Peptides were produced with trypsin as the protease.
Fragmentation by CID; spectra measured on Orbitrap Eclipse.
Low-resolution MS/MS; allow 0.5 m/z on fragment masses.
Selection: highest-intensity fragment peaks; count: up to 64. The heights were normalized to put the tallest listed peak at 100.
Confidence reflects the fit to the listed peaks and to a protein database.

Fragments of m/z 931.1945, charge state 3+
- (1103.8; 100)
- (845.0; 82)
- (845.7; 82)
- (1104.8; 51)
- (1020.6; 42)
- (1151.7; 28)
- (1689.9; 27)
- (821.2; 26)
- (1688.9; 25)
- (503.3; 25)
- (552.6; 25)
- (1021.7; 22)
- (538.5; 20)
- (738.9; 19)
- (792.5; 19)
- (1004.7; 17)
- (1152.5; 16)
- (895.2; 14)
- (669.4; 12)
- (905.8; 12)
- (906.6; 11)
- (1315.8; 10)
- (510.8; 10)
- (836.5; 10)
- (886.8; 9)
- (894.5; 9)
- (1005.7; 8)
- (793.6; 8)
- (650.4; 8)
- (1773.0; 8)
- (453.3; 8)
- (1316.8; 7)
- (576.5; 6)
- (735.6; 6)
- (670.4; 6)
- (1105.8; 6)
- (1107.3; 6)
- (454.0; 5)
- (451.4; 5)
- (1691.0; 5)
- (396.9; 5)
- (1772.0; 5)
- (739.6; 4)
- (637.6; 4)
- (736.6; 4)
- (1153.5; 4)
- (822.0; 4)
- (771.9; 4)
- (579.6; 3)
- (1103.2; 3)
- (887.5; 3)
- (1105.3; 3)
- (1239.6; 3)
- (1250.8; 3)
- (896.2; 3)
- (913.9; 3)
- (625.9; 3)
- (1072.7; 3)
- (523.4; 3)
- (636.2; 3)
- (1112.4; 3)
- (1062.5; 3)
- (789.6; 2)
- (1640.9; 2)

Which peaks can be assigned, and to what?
[(1103.8, "b8"), (845.0, "y12++"), (1104.8, "b8 M+1"), (1020.6, "y6"), (1151.7, "y7"), (1689.9, "y12 M+1"), (821.2, "b13++"), (1688.9, "y12"), (552.6, "b8++"), (1021.7, "y6 M+1"), (738.9, "y10++"), (792.5, "b5"), (1004.7, "b7"), (1152.5, "y7 M+1"), (905.8, "b6"), (1315.8, "b10"), (510.8, "y6++"), (836.5, "y4"), (886.8, "b14++"), (894.5, "y13++"), (1005.7, "b7 M+1"), (793.6, "b5 M+1"), (650.4, "y3"), (1316.8, "b10 M+1"), (576.5, "y7++"), (735.6, "b4"), (1107.3, "b18++"), (451.4, "y1"), (1772.0, "b14"), (887.5, "b6-H2O"), (1250.8, "y8"), (625.9, "y8++"), (523.4, "b2"), (1640.9, "b13")]

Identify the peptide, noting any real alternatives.
(+304.21)-AFLVGIVVPDPEVMPSWAQK(+304.21) (firm, 99%)

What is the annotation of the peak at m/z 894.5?
Ion: y13++. m/z: 894.5. Corresponds to the last 13 residues (VPDPEVMPSWAQK), charge 2+.

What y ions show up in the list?
y1, y3, y4, y6, y7, y8, y10, y12 and y13.